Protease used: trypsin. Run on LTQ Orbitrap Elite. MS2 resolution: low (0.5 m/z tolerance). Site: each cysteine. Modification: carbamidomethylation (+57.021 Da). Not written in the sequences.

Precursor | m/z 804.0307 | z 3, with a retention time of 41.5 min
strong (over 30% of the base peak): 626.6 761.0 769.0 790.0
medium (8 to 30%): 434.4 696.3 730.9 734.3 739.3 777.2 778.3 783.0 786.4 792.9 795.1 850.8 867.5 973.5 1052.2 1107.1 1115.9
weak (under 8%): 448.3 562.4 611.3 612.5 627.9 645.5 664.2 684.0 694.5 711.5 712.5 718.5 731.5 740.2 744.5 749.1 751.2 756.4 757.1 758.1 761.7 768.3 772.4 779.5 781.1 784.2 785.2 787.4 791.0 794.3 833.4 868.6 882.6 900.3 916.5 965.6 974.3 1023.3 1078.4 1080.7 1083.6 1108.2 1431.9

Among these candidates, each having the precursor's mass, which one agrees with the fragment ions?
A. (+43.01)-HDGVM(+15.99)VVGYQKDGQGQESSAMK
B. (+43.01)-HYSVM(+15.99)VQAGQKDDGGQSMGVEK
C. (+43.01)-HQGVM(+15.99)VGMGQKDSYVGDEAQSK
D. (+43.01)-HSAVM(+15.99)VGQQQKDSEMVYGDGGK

Answer: C ((+43.01)-HQGVM(+15.99)VGMGQKDSYVGDEAQSK).

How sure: 85%
Fragment matches: b4-17 448.3, y5 562.4, b6 711.5, y7 734.3, y14^2 756.4, b7 768.3, y8 833.4, y16^2 850.8, b16^2 867.5, y18^2 973.5, y10 1083.6, y21^2 1115.9